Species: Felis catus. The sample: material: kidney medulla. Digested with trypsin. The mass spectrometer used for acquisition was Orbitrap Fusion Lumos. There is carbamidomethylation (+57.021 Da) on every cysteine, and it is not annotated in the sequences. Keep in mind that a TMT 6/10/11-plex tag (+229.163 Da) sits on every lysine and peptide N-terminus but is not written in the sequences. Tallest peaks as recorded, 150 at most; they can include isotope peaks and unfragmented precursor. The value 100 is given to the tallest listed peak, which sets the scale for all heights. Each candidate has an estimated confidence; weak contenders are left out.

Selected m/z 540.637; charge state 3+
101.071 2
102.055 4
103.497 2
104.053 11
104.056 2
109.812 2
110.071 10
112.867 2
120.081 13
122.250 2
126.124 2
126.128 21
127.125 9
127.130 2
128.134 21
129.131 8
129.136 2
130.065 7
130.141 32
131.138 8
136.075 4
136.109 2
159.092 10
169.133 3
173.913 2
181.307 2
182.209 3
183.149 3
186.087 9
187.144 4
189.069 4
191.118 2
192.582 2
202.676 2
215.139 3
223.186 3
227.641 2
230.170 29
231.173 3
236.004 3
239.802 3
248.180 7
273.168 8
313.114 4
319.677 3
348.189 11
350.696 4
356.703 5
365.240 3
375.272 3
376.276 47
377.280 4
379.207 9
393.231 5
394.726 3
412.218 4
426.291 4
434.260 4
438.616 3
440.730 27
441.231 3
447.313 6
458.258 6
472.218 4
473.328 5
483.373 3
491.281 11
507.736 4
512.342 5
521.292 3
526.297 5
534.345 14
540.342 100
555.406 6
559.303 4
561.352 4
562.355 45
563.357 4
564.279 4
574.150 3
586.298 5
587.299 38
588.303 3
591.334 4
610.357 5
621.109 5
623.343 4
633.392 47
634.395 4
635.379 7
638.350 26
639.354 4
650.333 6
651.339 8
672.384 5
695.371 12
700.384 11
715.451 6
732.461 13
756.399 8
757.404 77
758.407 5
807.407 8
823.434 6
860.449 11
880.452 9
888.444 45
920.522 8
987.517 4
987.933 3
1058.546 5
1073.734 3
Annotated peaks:
- y1 +K, 376.276
- y2 +W, 562.355
- y3 +A, 633.392
- y4 +V, 732.461
- y6 +GM, 920.522
- b3 +GGN, 458.258
- b4 +E, 587.299
- b5 +I, 700.384
- b6 +G, 757.404
- b7 +M, 888.444
- b8 +V, 987.517
- b9 +A, 1058.546
- y2-NH3 2+, 273.168
- a4, 559.303
- a5, 672.384
- a7, 860.449
- internal GM, 189.069
- imm. E, 102.055
- imm. M, 104.053
- imm. W, 159.092
- tag ion, 230.170
- reporter ion, 126.124
- reporter ion, 126.128
- reporter ion, 127.125
- reporter ion, 127.130
- reporter ion, 128.134
- reporter ion, 129.131
- reporter ion, 129.136
- reporter ion, 130.141
- reporter ion, 131.138
- tag ion iso1, 231.173
- y1 iso1, 377.280
- y2 iso1, 563.357
- b4 iso1, 588.303
- y3 iso1, 634.395
- b6 iso1, 758.407
Best match: GGNEIGMVAWK - firm
Elemental formula: C67[13C]8H120N16[15N]2O19S
From protein: Acetyl-CoA carboxylase 1 (ACACA, A0ABI8ACI9)
Organism: Felis catus
Neutral mass: 1618.889 Da
Residues whose order the peaks leave open: G1-N3